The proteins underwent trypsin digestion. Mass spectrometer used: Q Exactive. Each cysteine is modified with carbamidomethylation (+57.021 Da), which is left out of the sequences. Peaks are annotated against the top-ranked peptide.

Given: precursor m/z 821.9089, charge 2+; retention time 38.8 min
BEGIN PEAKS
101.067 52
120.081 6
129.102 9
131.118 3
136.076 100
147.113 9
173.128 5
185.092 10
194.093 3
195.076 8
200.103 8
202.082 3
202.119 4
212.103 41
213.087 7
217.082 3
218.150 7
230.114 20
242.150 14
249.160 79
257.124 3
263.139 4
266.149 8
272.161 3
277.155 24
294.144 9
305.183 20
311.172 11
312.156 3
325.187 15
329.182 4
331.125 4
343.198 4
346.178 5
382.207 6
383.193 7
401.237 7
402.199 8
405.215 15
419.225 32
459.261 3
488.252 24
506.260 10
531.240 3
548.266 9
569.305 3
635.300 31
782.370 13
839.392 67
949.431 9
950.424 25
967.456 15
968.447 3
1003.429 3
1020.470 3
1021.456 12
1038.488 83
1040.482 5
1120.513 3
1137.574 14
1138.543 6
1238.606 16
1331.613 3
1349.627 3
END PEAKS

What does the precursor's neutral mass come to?
1641.803 Da [(m/z − 1.00728) × 2].

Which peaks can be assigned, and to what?
y1 (147.11); y2 (218.15); y3 (305.18); y4 (419.23); y5 (548.27); y6 (635.30); y7 (782.37); y8 (839.39); y9 (967.46); y10 (1038.49); y12 (1238.61); b2 (277.16); b3 (405.22); b4 (506.26); y1-H2O (129.10); y4-NH3 (402.20); y5-NH3 (531.24); y9-H2O (949.43); y9-NH3 (950.42); y10-H2O (1020.47); y10-NH3 (1021.46); y13-NH3 (1349.63); b4-H2O (488.25); a2 (249.16); int. AQ (200.10); int. NS (202.08); int. QT-CO (202.12); int. QT-H2O (212.10); int. SE (217.08); int. QT (230.11); int. LQ (242.15); int. AQG (257.12); int. TVA (272.16); int. QTV-H2O (311.17); int. LQT-H2O (325.19); int. QTV (329.18); int. SEN (331.13); int. LQT (343.20); F immonium (120.08); Y immonium (136.08)

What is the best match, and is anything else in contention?
YLQTVAQGFSENSAK
Est. probability: 0.99

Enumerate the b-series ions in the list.
b2, b3 and b4.